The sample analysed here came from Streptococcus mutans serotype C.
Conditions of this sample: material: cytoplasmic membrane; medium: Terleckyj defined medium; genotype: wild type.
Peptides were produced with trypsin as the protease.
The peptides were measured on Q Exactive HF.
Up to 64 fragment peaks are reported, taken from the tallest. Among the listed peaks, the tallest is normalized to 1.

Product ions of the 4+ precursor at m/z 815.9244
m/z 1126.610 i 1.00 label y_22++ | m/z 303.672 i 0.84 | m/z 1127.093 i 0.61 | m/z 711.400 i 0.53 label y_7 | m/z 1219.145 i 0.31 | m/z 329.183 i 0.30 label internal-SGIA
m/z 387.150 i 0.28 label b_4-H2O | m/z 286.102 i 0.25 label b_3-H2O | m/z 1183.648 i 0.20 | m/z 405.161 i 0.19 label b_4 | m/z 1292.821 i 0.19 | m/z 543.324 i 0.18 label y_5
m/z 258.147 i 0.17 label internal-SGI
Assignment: STDTYSGIAIGNSGSNLLRVDDKGKPAPDLAK - weak, 60%; something else - weak, 40%
Precursor neutral mass: 3259.668 Da